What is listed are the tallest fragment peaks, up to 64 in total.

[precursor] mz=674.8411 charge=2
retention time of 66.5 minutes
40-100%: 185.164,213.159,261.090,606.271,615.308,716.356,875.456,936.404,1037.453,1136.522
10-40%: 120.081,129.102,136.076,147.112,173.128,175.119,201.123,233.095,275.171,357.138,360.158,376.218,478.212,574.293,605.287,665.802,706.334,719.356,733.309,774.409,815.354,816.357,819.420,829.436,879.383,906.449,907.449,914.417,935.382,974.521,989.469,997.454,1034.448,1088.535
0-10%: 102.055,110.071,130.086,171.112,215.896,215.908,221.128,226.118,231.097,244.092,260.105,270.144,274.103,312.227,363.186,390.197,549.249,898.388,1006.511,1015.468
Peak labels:
- 147.112: y1
- 363.186: y3
- 478.212: y4
- 549.249: y5
- 606.271: y6
- 719.356: y7
- 879.383: y8
- 936.404: y9
- 1037.453: y10
- 1136.522: y11
- 213.159: b2
- 312.227: b3
- 129.102: y1-H2O
- 130.086: y1-NH3
- 185.164: a2
- 244.092: int. GAD
- 274.103: int. ADS
- 102.055: imm. E
Peptide: VIVTGC[Carbamidomethyl]LGADSEK
Est. probability: 99%
PTMs: carbamidomethylation on C6; Elemental formula: C56H97N15O21S; Matched intensity: 40%; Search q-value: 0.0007

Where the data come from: Conditions of this sample: organism: microbial mat metagenome (Epsilon- and Gammaproteobacteria); material: filamentous microbial biofilm; setting: shallow-water marine gas vent, about 3 m depth; extract: total protein, Laemmli buffer and urea, in-gel trypsin digest; method: label-free nanoLC-MS/MS, C18, Q Exactive HF, data-dependent acquisition. Digestion of the proteins employed trypsin.